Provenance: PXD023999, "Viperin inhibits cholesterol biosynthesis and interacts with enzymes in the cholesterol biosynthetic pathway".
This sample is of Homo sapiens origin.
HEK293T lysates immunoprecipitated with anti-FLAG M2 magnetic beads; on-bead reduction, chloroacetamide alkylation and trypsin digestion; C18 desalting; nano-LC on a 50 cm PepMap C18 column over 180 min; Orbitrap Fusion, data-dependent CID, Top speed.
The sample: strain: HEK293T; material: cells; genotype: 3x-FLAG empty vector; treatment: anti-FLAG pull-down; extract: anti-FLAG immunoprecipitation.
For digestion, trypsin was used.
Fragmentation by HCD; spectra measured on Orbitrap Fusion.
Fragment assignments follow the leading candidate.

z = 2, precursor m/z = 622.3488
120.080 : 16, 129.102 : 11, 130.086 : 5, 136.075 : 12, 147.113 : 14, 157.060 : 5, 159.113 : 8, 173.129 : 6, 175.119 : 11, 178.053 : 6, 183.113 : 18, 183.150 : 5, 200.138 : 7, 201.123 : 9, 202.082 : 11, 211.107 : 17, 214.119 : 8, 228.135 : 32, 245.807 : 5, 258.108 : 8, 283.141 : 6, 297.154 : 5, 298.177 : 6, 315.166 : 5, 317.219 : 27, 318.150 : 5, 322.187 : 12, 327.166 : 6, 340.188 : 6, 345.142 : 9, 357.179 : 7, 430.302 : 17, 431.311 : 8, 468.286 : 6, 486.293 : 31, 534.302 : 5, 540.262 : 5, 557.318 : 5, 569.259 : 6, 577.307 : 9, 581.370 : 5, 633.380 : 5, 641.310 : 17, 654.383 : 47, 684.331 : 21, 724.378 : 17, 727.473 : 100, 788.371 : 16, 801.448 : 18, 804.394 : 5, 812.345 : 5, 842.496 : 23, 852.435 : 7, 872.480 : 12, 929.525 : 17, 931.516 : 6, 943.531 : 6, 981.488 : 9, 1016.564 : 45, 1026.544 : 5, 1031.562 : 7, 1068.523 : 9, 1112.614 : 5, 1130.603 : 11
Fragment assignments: 129.102: y1-18; 130.086: y1-17; 147.113: y1; 173.129: int SL-28; 183.113: int SL-18; 200.138: a2; 201.123: int SL; 202.082: int NS; 211.107: b2-17; 228.135: b2; 297.154: b3-18; 298.177: int PSL; 315.166: b3; 317.219: y3; 430.302: y4; 727.473: y7; 842.496: y8; 929.525: y9; 1016.564: y10; 1130.603: y11
Matches:
#1 LNSSDPSLIGLK (0.99)
Molecular formula: C54H94N14O19
Theoretical neutral mass: 1242.6820 Da
Precursor mass error: +0.9 ppm
Backbone bonds with an ion: 8 of 11
Protein match: Probable ATP-dependent RNA helicase DDX20 (DDX20, Q9UHI6)
Protein positions: 266-277
Observed mass: 1242.683 Da
Order not fixed by the main ion series: P6-L8, G10-L11